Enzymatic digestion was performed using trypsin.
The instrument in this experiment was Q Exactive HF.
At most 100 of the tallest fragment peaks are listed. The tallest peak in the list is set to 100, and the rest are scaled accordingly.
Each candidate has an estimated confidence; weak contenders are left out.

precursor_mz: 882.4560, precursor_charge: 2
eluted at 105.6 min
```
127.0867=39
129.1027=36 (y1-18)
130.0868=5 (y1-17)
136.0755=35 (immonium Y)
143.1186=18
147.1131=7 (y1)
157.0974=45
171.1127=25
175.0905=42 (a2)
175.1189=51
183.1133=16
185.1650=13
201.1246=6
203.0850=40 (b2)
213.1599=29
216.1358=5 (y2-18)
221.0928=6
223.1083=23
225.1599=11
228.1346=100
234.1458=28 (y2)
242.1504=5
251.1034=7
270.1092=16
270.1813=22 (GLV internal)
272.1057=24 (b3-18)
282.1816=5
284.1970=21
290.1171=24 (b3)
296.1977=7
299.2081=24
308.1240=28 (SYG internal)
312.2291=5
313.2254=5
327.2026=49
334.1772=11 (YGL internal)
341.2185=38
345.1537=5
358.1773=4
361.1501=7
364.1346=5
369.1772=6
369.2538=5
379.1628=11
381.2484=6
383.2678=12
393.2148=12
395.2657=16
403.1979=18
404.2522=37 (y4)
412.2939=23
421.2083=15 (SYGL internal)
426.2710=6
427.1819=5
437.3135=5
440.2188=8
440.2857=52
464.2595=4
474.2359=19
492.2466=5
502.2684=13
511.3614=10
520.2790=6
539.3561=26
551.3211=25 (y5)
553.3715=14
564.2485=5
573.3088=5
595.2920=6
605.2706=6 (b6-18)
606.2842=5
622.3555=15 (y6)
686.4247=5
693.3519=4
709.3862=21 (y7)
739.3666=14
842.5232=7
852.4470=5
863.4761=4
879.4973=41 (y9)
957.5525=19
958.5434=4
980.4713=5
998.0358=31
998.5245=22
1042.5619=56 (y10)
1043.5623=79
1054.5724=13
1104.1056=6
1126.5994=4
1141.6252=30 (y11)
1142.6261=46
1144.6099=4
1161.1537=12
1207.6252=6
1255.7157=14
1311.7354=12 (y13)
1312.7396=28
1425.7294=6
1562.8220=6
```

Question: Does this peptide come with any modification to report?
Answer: Modifications to report: none.

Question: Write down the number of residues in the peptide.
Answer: 17 residues.

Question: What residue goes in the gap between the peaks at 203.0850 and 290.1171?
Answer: Here the gap is 87.0321, a match for serine (S) with its residue mass of 87.0320.

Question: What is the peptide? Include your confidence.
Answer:
- AMSYGLVYGLSAFGLSK (very high)
Apparently also in the isolation window: GVAVLVIPGDVALADIADDRAVVIER, charge 3, m/z 882.83; its peaks: 157.0974 (b2) | 175.1189 (y1) | 228.1346 (b3) | 327.2026 (b4) | 440.2857 (b5) | 539.3561 (b6) | 686.4247 (y6) | 842.5232 (y7) | 957.5525 (y8)